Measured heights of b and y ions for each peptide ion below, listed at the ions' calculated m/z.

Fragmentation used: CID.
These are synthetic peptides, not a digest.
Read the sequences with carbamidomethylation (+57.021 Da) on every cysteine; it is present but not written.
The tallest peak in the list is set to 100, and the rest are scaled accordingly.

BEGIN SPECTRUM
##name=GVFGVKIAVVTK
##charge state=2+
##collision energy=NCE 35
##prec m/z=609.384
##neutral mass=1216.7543
Ion m/z,rel_int,ion
1071.6561,23,b11
1061.6718,9,y10
970.6084,26,b10
914.6033,20,y9
871.5400,19,b9
857.5818,9,y8
772.4716,11,b8
758.5134,45,y7
701.4344,9,b7
630.4185,26,y6
588.3504,9,b6
580.8737,30,y11++
536.3317,7,b11++
531.3395,100,y10++
517.3344,15,y5
460.2554,12,b5
457.8053,15,y9++
446.2973,12,y4
436.2737,3,b9++
429.2946,2,y8++
386.7394,2,b8++
379.7604,4,y7++
361.1870,11,b4
351.2209,1,b7++
347.2289,10,y3
304.1656,4,b3
294.6788,1,b6++
248.1605,19,y2
END SPECTRUM

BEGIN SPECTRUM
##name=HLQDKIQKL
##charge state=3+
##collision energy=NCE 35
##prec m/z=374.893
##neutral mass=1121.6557
Ion m/z,rel_int,ion
872.5200,1,y7
863.4734,6,b7
744.4614,2,y6
735.4148,4,b6
629.4344,2,y5
622.3307,19,b5
501.3395,32,y4
496.2878,100,b8++
494.2358,66,b4
493.3057,34,y8++
436.7636,10,y7++
432.2403,15,b7++
388.2554,15,y3
379.2088,5,b3
372.7343,1,y6++
368.2110,6,b6++
315.2209,36,y5++
311.6690,3,b5++
260.1969,16,y2
251.1734,65,y4++
251.1503,65,b2
247.6215,1,b4++
190.1080,1,b3++
132.1019,13,y1
126.0788,1,b2++
END SPECTRUM

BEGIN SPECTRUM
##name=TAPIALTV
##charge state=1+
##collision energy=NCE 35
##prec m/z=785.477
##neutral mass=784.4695
Ion m/z,rel_int,ion
684.4291,1,y7
668.3978,60,b7
613.3920,100,y6
567.3501,74,b6
516.3392,1,y5
454.2660,15,b5
403.2551,2,y4
383.2289,4,b4
332.2180,1,y3
270.1448,1,b3
219.1339,1,y2
END SPECTRUM

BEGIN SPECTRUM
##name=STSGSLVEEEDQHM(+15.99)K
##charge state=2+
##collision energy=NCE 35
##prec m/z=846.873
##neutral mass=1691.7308
Ion m/z,rel_int,ion
1546.6326,5,b14
1504.6584,2,y13
1417.6263,3,y12
1399.5972,22,b13
1360.6050,4,y11
1273.5729,14,y10
1262.5383,7,b12
1160.4888,62,y9
1134.4797,25,b11
1061.4204,100,y8
1019.4528,6,b10
932.3778,37,y7
890.4102,4,b9
803.3567,34,y14++
803.3352,34,y6
773.8199,4,b14++
761.3676,7,b8
752.8328,60,y13++
709.3168,25,y12++
700.3022,7,b13++
680.8061,14,y11++
674.2927,21,y5
637.2901,8,y10++
632.3250,12,b7
580.7480,2,y9++
559.2657,19,y4
533.2566,7,b6
531.2139,2,y8++
466.6925,1,y7++
431.2071,9,y3
420.1725,3,b5
333.1405,1,b4
294.1482,9,y2
276.1190,2,b3
END SPECTRUM

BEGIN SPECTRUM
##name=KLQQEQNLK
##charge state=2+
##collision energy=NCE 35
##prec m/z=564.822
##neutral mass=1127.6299
Ion m/z,rel_int,ion
1000.5422,100,y8
982.5316,77,b8
887.4581,55,y7
869.4476,54,b7
759.3995,46,y6
755.4046,21,b6
631.3409,27,y5
627.3461,25,b5
502.2984,25,y4
500.7747,31,y8++
498.3035,11,b4
491.7694,24,b8++
444.2327,5,y7++
435.2274,30,b7++
380.2034,3,y6++
378.2060,2,b6++
374.2398,18,y3
370.2449,20,b3
316.1741,1,y5++
314.1767,2,b5++
260.1969,11,y2
242.1863,20,b2
END SPECTRUM

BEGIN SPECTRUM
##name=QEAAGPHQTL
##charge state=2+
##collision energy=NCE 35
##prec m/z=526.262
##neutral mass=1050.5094
Ion m/z,rel_int,ion
923.4581,1,y9
920.4221,1,b9
819.3744,6,b8
794.4155,28,y8
723.3784,26,y7
691.3158,3,b7
652.3413,100,y6
595.3198,18,y5
498.2671,6,y4
462.2327,1,y9++
460.7147,39,b9++
457.2041,2,b5
410.1908,3,b8++
400.1827,7,b4
397.7114,16,y8++
362.1928,13,y7++
361.2082,3,y3
346.1616,1,b7++
329.1456,8,b3
326.6743,4,y6++
298.1635,1,y5++
258.1085,11,b2
233.1496,8,y2
END SPECTRUM

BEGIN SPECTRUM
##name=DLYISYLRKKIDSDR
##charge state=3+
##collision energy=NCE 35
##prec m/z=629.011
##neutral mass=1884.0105
Ion m/z,rel_int,ion
1280.7361,2,b10
1152.6411,4,b9
1024.5463,1,b8
1017.5800,1,y8
885.4991,1,y14++
868.4451,1,b7
861.4789,2,y7
855.9567,33,b14++
828.9570,62,y13++
798.4432,2,b13++
755.3610,13,b6
754.9272,13,b12++
747.4254,100,y12++
733.3839,5,y6
697.4138,5,b11++
690.8834,54,y11++
647.3673,11,y10++
640.8717,9,b10++
605.2889,13,y5
592.2977,1,b5
576.8242,1,b9++
565.8356,3,y9++
509.2936,3,y8++
505.2657,2,b4
492.2049,6,y4
431.2431,1,y7++
392.1816,15,b3
377.1779,12,y3
367.1956,5,y6++
303.1481,1,y5++
290.1459,1,y2
229.1183,6,b2
175.1190,1,y1
END SPECTRUM

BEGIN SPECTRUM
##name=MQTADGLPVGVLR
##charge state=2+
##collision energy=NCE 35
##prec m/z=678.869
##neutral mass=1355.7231
Ion m/z,rel_int,ion
1225.6899,1,y12
1182.6188,3,b12
1097.6313,45,y11
1069.5347,10,b11
996.5837,18,y10
970.4662,1,b10
925.5466,25,y9
913.4448,5,b9
814.3763,1,b8
810.5196,26,y8
753.4981,7,y7
717.3236,29,b7
640.4141,100,y6
613.3486,6,y12++
604.2396,4,b6
549.3193,2,y11++
547.2181,13,b5
543.3613,1,y5
498.7955,1,y10++
463.2769,1,y9++
444.2929,10,y4
432.1911,4,b4
387.2714,2,y3
377.2527,1,y7++
361.1540,5,b3
320.7107,1,y6++
288.2030,10,y2
260.1064,11,b2
END SPECTRUM

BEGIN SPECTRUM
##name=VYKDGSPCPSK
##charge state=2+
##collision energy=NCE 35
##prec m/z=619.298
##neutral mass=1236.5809
Ion m/z,rel_int,ion
1091.4827,2,b10
975.4564,21,y9
907.3978,4,b8
847.3615,96,y8
747.3672,1,b7
732.3345,39,y7
675.3130,7,y6
650.3144,6,b6
588.2810,35,y5
569.7635,34,y10++
563.2824,4,b5
546.2449,1,b10++
506.2609,24,b4
491.2282,1,y4
488.2318,100,y9++
424.1844,2,y8++
391.2340,6,b3
338.1602,1,y6++
331.1976,11,y3
325.6609,1,b6++
263.1390,6,b2
234.1448,2,y2
END SPECTRUM

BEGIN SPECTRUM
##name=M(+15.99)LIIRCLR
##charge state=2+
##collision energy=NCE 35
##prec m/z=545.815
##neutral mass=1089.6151
Ion m/z,rel_int,ion
943.5870,13,y7
916.5107,100,b7
830.5029,12,y6
803.4266,12,b6
717.4188,16,y5
643.3960,24,b5
604.3348,22,y4
487.2949,16,b4
472.2971,38,y7++
458.7590,20,b7++
448.2337,40,y3
415.7551,26,y6++
402.2169,8,b6++
374.2108,79,b3
359.2130,19,y5++
322.2016,9,b5++
288.2030,22,y2
261.1267,47,b2
175.1190,61,y1
END SPECTRUM

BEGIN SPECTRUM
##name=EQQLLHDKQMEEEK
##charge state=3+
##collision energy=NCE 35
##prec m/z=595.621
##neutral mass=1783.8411
Ion m/z,rel_int,ion
1120.5746,1,b9
1036.4615,2,y8
992.5160,3,b8
921.4346,1,y7
864.4210,6,b7
828.4065,1,y13++
819.8751,17,b13++
793.3397,18,y6
764.3772,76,y12++
755.3538,46,b12++
749.3940,3,b6
700.3480,70,y11++
690.8325,5,b11++
665.2811,16,y5
643.8059,100,y10++
612.3351,1,b5
587.2639,57,y9++
534.2406,10,y4
518.7344,28,y8++
499.2511,2,b4
496.7616,3,b8++
461.2209,28,y7++
432.7141,1,b7++
405.1980,8,y3
397.1735,7,y6++
386.1670,1,b3
375.2007,1,b6++
333.1442,2,y5++
276.1554,43,y2
258.1085,25,b2
203.1026,1,y3++
END SPECTRUM

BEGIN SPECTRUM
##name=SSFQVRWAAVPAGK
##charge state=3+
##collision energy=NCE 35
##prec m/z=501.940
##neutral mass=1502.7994
Ion m/z,rel_int,ion
1132.5898,1,b10
1054.6156,1,y10
1033.5214,1,b9
962.4843,1,b8
891.4471,1,b7
799.4461,9,y8
708.8909,6,y13++
705.3679,6,b6
679.3542,1,b13++
665.3749,100,y12++
650.8435,1,b12++
615.3250,1,b11++
613.3668,10,y7
591.8408,42,y11++
566.7985,10,b10++
549.2667,5,b5
542.3297,38,y6
527.8115,34,y10++
517.2643,9,b9++
481.7458,34,b8++
478.2773,22,y9++
471.2926,8,y5
450.1983,4,b4
446.2272,7,b7++
400.2267,5,y8++
372.2242,18,y4
353.1876,9,b6++
322.1397,2,b3
307.1870,2,y7++
275.1714,1,y3
271.6685,1,y6++
236.1499,1,y5++
204.1343,1,y2
186.6157,1,y4++
175.0713,6,b2
147.1128,1,y1
END SPECTRUM

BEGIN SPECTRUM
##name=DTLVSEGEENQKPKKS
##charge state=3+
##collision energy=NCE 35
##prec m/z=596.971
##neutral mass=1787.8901
Ion m/z,rel_int,ion
1555.7599,1,b14
1330.6121,1,b12
1202.5172,1,b11
1144.5957,1,y10
1087.5742,1,y9
1074.4586,1,b10
960.4156,1,b9
958.5316,1,y8
842.4310,2,b15++
837.4388,1,y15++
831.3730,1,b8
829.4890,1,y7
786.9150,70,y14++
778.3835,2,b14++
730.3730,100,y13++
715.4461,1,y6
714.3361,1,b13++
702.3304,1,b7
680.8388,82,y12++
665.8097,1,b12++
645.3090,1,b6
637.3228,11,y11++
587.3875,4,y5
572.8015,10,y10++
544.2908,4,y9++
516.2664,1,b5
479.7694,1,y8++
459.2926,1,y4
429.2344,9,b4
415.2481,1,y7++
362.2398,1,y3
358.2267,1,y6++
330.1660,9,b3
294.1974,1,y5++
234.1448,1,y2
230.1499,1,y4++
217.0819,4,b2
END SPECTRUM